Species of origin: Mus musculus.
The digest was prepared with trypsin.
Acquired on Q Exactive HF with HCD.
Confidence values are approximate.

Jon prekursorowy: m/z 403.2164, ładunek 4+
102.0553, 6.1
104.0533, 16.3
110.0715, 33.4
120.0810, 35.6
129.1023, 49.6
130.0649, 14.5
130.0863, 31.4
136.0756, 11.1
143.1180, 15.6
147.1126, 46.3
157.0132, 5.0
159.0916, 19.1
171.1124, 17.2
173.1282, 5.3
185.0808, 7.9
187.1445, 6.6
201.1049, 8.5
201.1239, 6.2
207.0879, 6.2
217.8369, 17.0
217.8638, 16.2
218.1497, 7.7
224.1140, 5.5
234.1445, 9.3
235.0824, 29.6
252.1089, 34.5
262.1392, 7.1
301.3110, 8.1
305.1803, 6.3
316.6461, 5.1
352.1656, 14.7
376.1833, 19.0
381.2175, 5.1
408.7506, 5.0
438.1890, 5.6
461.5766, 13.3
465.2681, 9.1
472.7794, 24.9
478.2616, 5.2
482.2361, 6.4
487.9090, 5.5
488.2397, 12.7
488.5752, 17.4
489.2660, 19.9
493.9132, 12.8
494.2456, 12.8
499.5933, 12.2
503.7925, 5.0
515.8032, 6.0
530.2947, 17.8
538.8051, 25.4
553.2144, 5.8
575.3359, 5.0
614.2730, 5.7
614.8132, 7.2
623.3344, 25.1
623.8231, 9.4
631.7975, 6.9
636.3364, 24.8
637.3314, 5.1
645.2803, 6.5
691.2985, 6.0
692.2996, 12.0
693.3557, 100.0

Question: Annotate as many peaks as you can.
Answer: [(102.06, "Imm-E"), (110.07, "Imm-H"), (129.10, "y1-18"), (130.09, "y1-17"), (147.11, "y1"), (159.09, "Imm-W"), (201.12, "y2-17"), (218.15, "y2"), (305.18, "y3"), (408.75, "y7^2"), (438.19, "int NHW"), (461.58, "y12^3"), (472.78, "y9^2"), (499.59, "y13^3"), (530.29, "y10^2"), (553.21, "int NHWD"), (614.81, "y11-17^2"), (623.33, "y11^2")]

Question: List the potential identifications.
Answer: INHWDGAIRELSAK [secure, 99%]
Another precursor seems to contribute: IGFLNDK [z=2] - b2 171.11, y2 262.14, y3 376.18, y4 489.27, y5 636.34, y6 693.36